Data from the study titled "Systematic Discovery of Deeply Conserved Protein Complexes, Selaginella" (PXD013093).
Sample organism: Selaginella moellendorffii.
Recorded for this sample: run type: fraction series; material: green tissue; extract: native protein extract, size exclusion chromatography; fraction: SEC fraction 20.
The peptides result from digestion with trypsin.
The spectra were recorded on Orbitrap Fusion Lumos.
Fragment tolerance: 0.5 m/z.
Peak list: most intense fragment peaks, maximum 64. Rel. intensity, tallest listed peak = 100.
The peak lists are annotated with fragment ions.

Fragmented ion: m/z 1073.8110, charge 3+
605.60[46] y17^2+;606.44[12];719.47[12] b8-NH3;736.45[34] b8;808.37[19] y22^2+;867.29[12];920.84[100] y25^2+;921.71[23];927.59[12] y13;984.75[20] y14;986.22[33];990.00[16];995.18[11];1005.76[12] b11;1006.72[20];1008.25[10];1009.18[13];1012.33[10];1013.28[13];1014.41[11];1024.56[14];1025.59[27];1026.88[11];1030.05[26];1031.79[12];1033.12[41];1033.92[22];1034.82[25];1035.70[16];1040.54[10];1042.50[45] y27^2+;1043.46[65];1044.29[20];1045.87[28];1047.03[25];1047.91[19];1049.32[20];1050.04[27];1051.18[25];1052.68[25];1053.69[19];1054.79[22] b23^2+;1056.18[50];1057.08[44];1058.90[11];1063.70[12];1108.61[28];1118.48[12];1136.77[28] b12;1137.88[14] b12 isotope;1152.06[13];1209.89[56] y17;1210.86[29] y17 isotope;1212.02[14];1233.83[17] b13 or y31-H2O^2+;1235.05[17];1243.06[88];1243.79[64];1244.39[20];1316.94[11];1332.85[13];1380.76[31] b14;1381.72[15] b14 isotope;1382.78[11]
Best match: MYQGAGGAPGDMPM[Oxidation]PGAGAGGYPGAGGGGAGAGAGAGPK
Match confidence: 50%
Other contenders: MYQGAGGAPGDM[Oxidation]PMPGAGAGGYPGAGGGGAGAGAGAGPK (confidence 10%)
Measured neutral mass: 3218.411 Da